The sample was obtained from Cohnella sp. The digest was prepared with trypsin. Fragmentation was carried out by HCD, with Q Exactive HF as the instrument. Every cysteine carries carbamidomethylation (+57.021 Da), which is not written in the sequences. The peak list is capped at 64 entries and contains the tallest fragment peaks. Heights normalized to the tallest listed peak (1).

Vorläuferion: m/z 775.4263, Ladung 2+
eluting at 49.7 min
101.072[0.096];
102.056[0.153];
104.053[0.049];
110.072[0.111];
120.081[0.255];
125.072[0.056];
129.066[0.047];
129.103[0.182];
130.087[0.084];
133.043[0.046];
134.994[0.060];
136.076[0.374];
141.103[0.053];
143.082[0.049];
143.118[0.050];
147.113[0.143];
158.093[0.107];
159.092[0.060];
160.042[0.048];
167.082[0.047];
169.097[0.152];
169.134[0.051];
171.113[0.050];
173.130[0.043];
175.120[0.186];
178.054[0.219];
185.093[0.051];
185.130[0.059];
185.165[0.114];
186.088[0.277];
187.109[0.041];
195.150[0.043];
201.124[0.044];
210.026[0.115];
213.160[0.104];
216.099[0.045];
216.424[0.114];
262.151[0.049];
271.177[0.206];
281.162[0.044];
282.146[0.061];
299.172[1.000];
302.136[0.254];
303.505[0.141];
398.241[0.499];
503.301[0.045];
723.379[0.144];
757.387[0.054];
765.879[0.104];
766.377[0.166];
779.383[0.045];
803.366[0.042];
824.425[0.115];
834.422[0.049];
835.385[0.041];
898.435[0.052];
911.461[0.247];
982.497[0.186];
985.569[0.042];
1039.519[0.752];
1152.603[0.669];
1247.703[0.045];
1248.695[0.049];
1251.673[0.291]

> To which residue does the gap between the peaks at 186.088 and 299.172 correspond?
The gap amounts to 113.084; the matching residue is leucine or isoleucine (L/I) at residue mass 113.084.

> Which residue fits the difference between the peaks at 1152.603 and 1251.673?
The gap equals 99.070 and corresponds to valine (V), which has a residue mass of 99.068.

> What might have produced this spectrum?
NALVIGASTGYGLASR - confident

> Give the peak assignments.
GA-CO internal	101.072
GA internal	129.066
Y immonium	136.076
IG-CO internal	143.118
a2	158.093
IG internal	171.113
y1	175.120
AL internal	185.130
LV-CO internal	185.165
b2	186.088
LV internal	213.160
GAS internal	216.099
y2	262.151
a3	271.177
b3-H2O	281.162
b3-NH3	282.146
b3	299.172
b4	398.241
y7	723.379
y8	824.425
y9	911.461
y10	982.497
y11	1039.519
y12	1152.603
y13	1251.673

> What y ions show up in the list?
y1, y2, y7, y8, y9, y10, y11, y12 and y13.